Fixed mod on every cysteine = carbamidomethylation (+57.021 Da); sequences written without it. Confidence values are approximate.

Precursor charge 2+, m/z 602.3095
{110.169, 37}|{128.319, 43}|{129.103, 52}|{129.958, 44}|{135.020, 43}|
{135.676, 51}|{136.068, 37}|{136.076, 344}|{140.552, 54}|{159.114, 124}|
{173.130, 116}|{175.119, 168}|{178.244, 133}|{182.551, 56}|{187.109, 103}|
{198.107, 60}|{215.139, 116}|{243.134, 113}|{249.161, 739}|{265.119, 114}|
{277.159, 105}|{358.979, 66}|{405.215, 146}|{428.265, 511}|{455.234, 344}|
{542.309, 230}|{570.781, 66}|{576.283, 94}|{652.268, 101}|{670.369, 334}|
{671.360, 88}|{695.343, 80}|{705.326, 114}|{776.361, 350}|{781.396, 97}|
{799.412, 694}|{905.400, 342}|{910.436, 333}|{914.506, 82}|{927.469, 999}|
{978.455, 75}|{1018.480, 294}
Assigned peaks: 927.469 y(8); 249.161 a(2); 799.412 y(7); 428.265 y(4); 776.361 b(6); 136.076 Y immonium; 455.234 y(8)-H2O++; 670.369 y(6); 910.436 y(8)-NH3; 542.309 y(5); 175.119 y(1); 405.215 b(3); 277.159 b(2); 781.396 y(7)-H2O
Peptide call: YLQEQNPGVR (confidence 99%)
Calculated monoisotopic mass: 1202.6044 Da; Precursor mass error: +0.1 ppm; Bond coverage: 6 of 9; Protein match: Cysteine synthase 1 (cysl-1, Q93244); Protein positions: 194-203; Protein's organism: Caenorhabditis elegans

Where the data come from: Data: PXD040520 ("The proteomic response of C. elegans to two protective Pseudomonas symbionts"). Sample species: Caenorhabditis elegans. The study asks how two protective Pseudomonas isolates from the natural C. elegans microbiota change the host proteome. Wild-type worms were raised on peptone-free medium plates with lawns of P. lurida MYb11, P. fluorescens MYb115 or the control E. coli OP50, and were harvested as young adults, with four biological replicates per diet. Sample conditions: material: whole body; genotype: wild type; treatment: Pseudomonas lurida MYb11; time: 12 h post L4 (young adult); medium: peptone-free medium plates. Proteolysis was carried out with trypsin. The mass spectrometer used was Orbitrap Fusion Lumos, with HCD as the fragmentation method.